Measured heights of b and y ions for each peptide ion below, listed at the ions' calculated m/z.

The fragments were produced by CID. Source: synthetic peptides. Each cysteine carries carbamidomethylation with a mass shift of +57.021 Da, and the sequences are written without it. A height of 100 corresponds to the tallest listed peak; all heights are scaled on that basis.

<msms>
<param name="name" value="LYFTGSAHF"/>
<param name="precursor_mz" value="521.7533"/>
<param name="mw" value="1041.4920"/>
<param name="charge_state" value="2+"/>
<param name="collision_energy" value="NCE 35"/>
<mz_array>166.09 231.11 277.15 303.15 310.15 374.18 383.68 424.22 439.21 461.21 465.21 582.29 619.28 669.32 740.36 766.35 877.42 929.42</mz_array>
<intensity_array>11.9 1.0 46.5 4.5 0.5 5.7 5.7 11.5 11.1 4.9 2.3 2.4 27.2 1.1 0.5 100.0 14.1 2.4</intensity_array>
<annotation>"y1" "y4(2+)" "b2" "y2" "y6(2+)" "y3" "y7(2+)" "b3" "b8(2+)" "y4" "y8(2+)" "b5" "y6" "b6" "b7" "y7" "b8" "y8"</annotation>
</msms>

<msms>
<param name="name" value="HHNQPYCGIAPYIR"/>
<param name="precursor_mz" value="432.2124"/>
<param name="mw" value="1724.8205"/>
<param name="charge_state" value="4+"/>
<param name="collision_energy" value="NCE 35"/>
<mz_array>130.39 138.07 144.61 173.08 175.12 195.09 205.43 226.14 259.12 274.66 275.13 288.20 307.64 310.18 313.13 332.14 369.83 389.17 389.17 393.51 395.23 451.27 469.19 475.25 480.22 497.70 517.23 517.91 530.26 548.32 554.24 556.78 589.76 605.31 614.28 619.36 638.29 669.34 719.82 726.36 732.44 776.36 777.34 789.46 937.37 994.39</mz_array>
<intensity_array>0.2 0.1 0.1 0.8 1.1 0.1 0.2 0.5 1.2 47.9 47.9 2.0 0.5 28.9 0.7 1.8 34.3 1.0 1.0 97.9 1.3 5.0 1.8 0.6 0.4 34.0 1.0 0.8 0.2 71.5 100.0 2.5 56.8 1.3 0.4 23.8 0.7 0.1 0.4 0.1 0.3 0.1 0.3 0.1 0.1 0.1</intensity_array>
<annotation>"b3(3+)" "b2(2+)" "y2(2+)" "b4(3+)" "y1" "b3(2+)" "b5(3+)" "y3(2+)" "b4(2+)" "y4(2+)" "b2" "y2" "b5(2+)" "y5(2+)" "b7(3+)" "b8(3+)" "b9(3+)" "b3" "b6(2+)" "b10(3+)" "y7(2+)" "y3" "b7(2+)" "y8(2+)" "b12(3+)" "b8(2+)" "b4" "b13(3+)" "y13(3+)" "y4" "b9(2+)" "y9(2+)" "b10(2+)" "y10(2+)" "b5" "y5" "b11(2+)" "y11(2+)" "b12(2+)" "y12(2+)" "y6" "b13(2+)" "b6" "y7" "b7" "b8"</annotation>
</msms>

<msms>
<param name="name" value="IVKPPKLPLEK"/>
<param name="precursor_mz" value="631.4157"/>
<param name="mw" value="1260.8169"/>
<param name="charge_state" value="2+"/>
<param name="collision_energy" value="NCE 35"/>
<mz_array>213.16 268.18 276.16 300.19 332.23 341.25 364.24 389.24 412.77 437.30 438.31 461.29 486.29 493.84 525.34 535.36 558.36 574.87 599.38 663.46 727.47 776.54 824.52 873.59 921.58 986.68 1049.67 1115.72 1148.74</mz_array>
<intensity_array>1.3 0.3 0.7 0.3 0.3 2.5 0.3 0.6 0.8 1.3 4.4 20.1 5.9 1.0 28.4 1.0 3.4 4.1 10.0 1.0 1.8 4.7 8.3 0.6 100.0 3.0 5.4 5.5 0.3</intensity_array>
<annotation>"b2" "b5(2+)" "y2" "y5(2+)" "b6(2+)" "b3" "y6(2+)" "y3" "y7(2+)" "b8(2+)" "b4" "y8(2+)" "y4" "b9(2+)" "y9(2+)" "b5" "b10(2+)" "y10(2+)" "y5" "b6" "y6" "b7" "y7" "b8" "y8" "b9" "y9" "b10" "y10"</annotation>
</msms>

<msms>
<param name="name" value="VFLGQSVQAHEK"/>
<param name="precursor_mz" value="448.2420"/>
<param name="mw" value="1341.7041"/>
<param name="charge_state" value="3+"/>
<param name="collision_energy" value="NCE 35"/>
<mz_array>147.11 207.11 247.14 276.16 306.66 356.19 360.23 399.71 413.21 417.25 463.74 484.25 492.25 534.29 545.31 548.79 598.81 612.31 622.33 632.34 711.38 731.41 798.41 859.47 926.47 983.49</mz_array>
<intensity_array>0.4 0.1 11.0 0.3 0.1 0.2 1.7 0.6 0.3 0.3 0.6 1.0 15.6 0.5 0.2 100.0 0.5 1.4 16.2 0.5 0.4 0.2 0.4 0.1 0.1 0.1</intensity_array>
<annotation>"y1" "y3(2+)" "b2" "y2" "y5(2+)" "y6(2+)" "b3" "y7(2+)" "y3" "b4" "y8(2+)" "y4" "y9(2+)" "b10(2+)" "b5" "y10(2+)" "b11(2+)" "y5" "y11(2+)" "b6" "y6" "b7" "y7" "b8" "y8" "y9"</annotation>
</msms>

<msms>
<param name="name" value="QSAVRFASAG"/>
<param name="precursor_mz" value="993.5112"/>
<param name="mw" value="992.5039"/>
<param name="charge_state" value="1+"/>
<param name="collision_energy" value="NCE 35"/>
<mz_array>287.14 386.20 452.21 542.30 608.32 689.37 707.38 760.41 778.42 847.44 865.45 918.48</mz_array>
<intensity_array>3.8 12.8 7.0 47.9 29.2 29.9 26.7 19.3 51.9 46.6 34.4 100.0</intensity_array>
<annotation>"b3" "b4" "y5" "b5" "y6" "b6" "y7" "b7" "y8" "b8" "y9" "b9"</annotation>
</msms>

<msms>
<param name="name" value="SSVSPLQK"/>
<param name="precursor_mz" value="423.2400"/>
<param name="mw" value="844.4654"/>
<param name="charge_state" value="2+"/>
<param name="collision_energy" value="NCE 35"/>
<mz_array>147.11 175.07 243.16 274.14 275.17 336.21 361.17 379.72 388.26 458.22 485.31 571.31 572.34 671.41 699.37 758.44</mz_array>
<intensity_array>24.1 12.4 5.7 11.5 3.8 15.9 5.5 4.8 6.1 1.6 13.6 6.7 100.0 22.0 18.7 0.7</intensity_array>
<annotation>"y1" "b2" "y4(2+)" "b3" "y2" "y6(2+)" "b4" "y7(2+)" "y3" "b5" "y4" "b6" "y5" "y6" "b7" "y7"</annotation>
</msms>

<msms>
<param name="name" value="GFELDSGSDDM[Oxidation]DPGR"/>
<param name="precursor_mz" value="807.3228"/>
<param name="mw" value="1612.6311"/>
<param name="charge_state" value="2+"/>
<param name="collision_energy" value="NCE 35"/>
<mz_array>232.14 329.19 334.14 444.22 447.22 483.19 526.70 562.25 584.21 591.26 640.76 649.28 705.28 706.28 706.30 793.34 821.31 908.34 908.36 965.36 1023.39 1052.39 1167.42 1170.43 1280.51 1285.45 1382.51 1409.55 1439.53</mz_array>
<intensity_array>0.6 83.1 19.9 15.0 16.1 0.6 4.0 28.0 1.6 19.0 24.6 34.7 34.4 47.9 47.9 17.4 36.3 58.2 58.2 82.3 13.3 100.0 90.1 14.2 26.3 83.8 1.7 2.2 4.8</intensity_array>
<annotation>"y2" "y3" "b3" "y4" "b4" "y9(2+)" "y10(2+)" "b5" "y11(2+)" "y5" "y12(2+)" "b6" "y13(2+)" "y6" "b7" "b8" "y7" "y8" "b9" "y9" "b10" "y10" "y11" "b11" "y12" "b12" "b13" "y13" "b14"</annotation>
</msms>

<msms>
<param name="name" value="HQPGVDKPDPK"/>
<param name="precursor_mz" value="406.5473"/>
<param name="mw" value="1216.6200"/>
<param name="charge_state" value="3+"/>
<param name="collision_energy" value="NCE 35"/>
<mz_array>122.59 147.11 182.09 210.60 228.63 244.17 260.14 266.12 292.67 317.65 350.19 359.19 363.18 381.70 399.72 420.20 428.23 430.22 456.25 476.76 519.27 536.26 540.79 584.34 634.29 699.37 762.39 859.44</mz_array>
<intensity_array>0.1 1.9 0.1 0.2 0.2 100.0 0.1 6.3 0.4 0.1 0.1 0.1 0.5 0.5 0.1 0.4 0.1 0.1 1.5 0.6 1.4 0.3 0.7 0.1 1.8 0.1 0.3 0.1</intensity_array>
<annotation>"y2(2+)" "y1" "b3(2+)" "b4(2+)" "y4(2+)" "y2" "b5(2+)" "b2" "y5(2+)" "b6(2+)" "y6(2+)" "y3" "b3" "b7(2+)" "y7(2+)" "b4" "y8(2+)" "b8(2+)" "y4" "y9(2+)" "b5" "b10(2+)" "y10(2+)" "y5" "b6" "y6" "b7" "b8"</annotation>
</msms>

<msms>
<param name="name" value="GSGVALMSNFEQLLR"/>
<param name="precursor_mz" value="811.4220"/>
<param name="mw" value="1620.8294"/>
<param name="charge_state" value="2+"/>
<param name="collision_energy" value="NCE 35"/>
<mz_array>288.20 301.15 372.19 401.29 460.25 485.27 529.35 569.29 616.31 658.39 661.35 703.34 710.88 739.40 782.91 805.46 817.39 919.50 964.46 1006.53 1093.50 1137.57 1221.56 1250.66 1321.69 1334.64 1420.76 1447.72 1477.78 1564.82</mz_array>
<intensity_array>8.6 2.6 6.1 16.1 0.7 13.2 25.5 1.5 17.1 22.3 6.2 8.4 2.6 3.0 10.8 9.1 1.0 33.1 7.0 100.0 11.8 78.9 11.2 31.9 23.7 11.6 0.6 32.1 0.1 0.1</intensity_array>
<annotation>"y2" "b4" "b5" "y3" "y7(2+)" "b6" "y4" "y9(2+)" "b7" "y5" "y11(2+)" "b8" "y12(2+)" "y13(2+)" "y14(2+)" "y6" "b9" "y7" "b10" "y8" "b11" "y9" "b12" "y10" "y11" "b13" "y12" "b14" "y13" "y14"</annotation>
</msms>

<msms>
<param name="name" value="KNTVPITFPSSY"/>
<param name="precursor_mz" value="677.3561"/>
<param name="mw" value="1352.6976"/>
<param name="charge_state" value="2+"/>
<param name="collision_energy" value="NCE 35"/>
<mz_array>243.15 269.11 327.20 344.19 356.15 443.26 451.26 453.20 499.79 540.31 543.30 586.82 600.27 653.40 701.31 754.45 814.40 901.51 911.45 998.57 1010.52 1085.60 1111.57 1172.63 1225.61</mz_array>
<intensity_array>3.5 2.5 0.2 0.4 0.5 46.3 0.3 33.7 0.4 0.7 0.3 3.6 13.8 14.7 7.7 14.0 0.7 43.9 100.0 0.3 0.8 2.5 0.5 1.5 0.2</intensity_array>
<annotation>"b2" "y2" "b6(2+)" "b3" "y3" "b4" "b8(2+)" "y4" "b9(2+)" "b5" "b10(2+)" "b11(2+)" "y5" "b6" "y6" "b7" "y7" "b8" "y8" "b9" "y9" "b10" "y10" "b11" "y11"</annotation>
</msms>